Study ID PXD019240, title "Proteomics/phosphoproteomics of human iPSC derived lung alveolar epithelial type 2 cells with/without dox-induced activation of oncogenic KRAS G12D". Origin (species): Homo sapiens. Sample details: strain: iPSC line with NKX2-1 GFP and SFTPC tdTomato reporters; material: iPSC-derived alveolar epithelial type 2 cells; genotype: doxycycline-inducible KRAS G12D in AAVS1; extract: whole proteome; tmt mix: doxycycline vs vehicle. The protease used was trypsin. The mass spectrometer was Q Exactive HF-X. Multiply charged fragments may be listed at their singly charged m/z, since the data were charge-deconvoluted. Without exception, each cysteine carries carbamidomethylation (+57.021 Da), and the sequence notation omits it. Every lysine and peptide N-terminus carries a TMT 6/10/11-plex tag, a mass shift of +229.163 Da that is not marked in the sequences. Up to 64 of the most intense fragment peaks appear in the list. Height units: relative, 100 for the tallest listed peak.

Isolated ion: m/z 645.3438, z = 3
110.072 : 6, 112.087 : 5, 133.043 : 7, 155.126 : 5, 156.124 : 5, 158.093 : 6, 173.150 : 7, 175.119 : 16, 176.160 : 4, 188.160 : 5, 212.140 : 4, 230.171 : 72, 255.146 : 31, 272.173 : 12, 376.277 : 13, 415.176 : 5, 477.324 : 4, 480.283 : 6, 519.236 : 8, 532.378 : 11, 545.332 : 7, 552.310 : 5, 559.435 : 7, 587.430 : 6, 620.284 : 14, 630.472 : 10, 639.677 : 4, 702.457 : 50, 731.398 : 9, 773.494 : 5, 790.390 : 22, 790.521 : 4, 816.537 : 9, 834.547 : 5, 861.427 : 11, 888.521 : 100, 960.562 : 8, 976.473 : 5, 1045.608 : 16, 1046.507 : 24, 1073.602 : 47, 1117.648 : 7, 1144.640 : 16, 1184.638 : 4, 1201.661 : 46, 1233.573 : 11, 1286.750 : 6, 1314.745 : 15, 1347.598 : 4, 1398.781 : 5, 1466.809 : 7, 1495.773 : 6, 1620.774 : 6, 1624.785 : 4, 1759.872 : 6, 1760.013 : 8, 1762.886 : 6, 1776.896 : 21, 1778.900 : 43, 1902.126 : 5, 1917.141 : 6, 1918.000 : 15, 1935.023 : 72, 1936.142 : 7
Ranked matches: {"KDADANAGLTSCPR": 0.99}
Chemical formula: C74[13C]8H138N22[15N]2O27S | Theoretical neutral mass: 1933.0093 Da | Error: +0.1 ppm | Bond coverage: 12 of 13 | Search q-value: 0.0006 | Taxon: Homo sapiens | Neutral mass: 1933.010 Da
Peak annotations:
110.072 : 6 ?, 112.087 : 5 R-NH3 immonium, 133.043 : 7 C(cam) immonium, 155.126 : 5 ?, 156.124 : 5 ?, 158.093 : 6 y1-NH3, 173.150 : 7 ?, 175.119 : 16 y1, 176.160 : 4 ?, 188.160 : 5 ?, 212.140 : 4 ?, 230.171 : 72 intact tag, 255.146 : 31 y2-NH3, 272.173 : 12 y2, 376.277 : 13 ?, 415.176 : 5 y3-NH3, 477.324 : 4 ?, 480.283 : 6 b5^2, 519.236 : 8 y4, 532.378 : 11 ?, 545.332 : 7 ?, 552.310 : 5 ?, 559.435 : 7 a1, 587.430 : 6 b1, 620.284 : 14 y5, 630.472 : 10 ?, 639.677 : 4 ?, 702.457 : 50 b2, 731.398 : 9 ?, 773.494 : 5 b3, 790.390 : 22 y7, 790.521 : 4 ?, 816.537 : 9 ?, 834.547 : 5 ?, 861.427 : 11 y8, 888.521 : 100 b4, 960.562 : 8 ?, 976.473 : 5 ?, 1045.608 : 16 a6, 1046.507 : 24 y10, 1073.602 : 47 b6, 1117.648 : 7 ?, 1144.640 : 16 b7, 1184.638 : 4 b8-NH3, 1201.661 : 46 b8, 1233.573 : 11 ?, 1286.750 : 6 a9, 1314.745 : 15 b9, 1347.598 : 4 y13, 1398.781 : 5 ?, 1466.809 : 7 ?, 1495.773 : 6 ?, 1620.774 : 6 ?, 1624.785 : 4 ?, 1759.872 : 6 ?, 1760.013 : 8 ?, 1762.886 : 6 ?, 1776.896 : 21 ?, 1778.900 : 43 ?, 1902.126 : 5 ?, 1917.141 : 6 ?, 1918.000 : 15 ?, 1935.023 : 72 ?, 1936.142 : 7 ?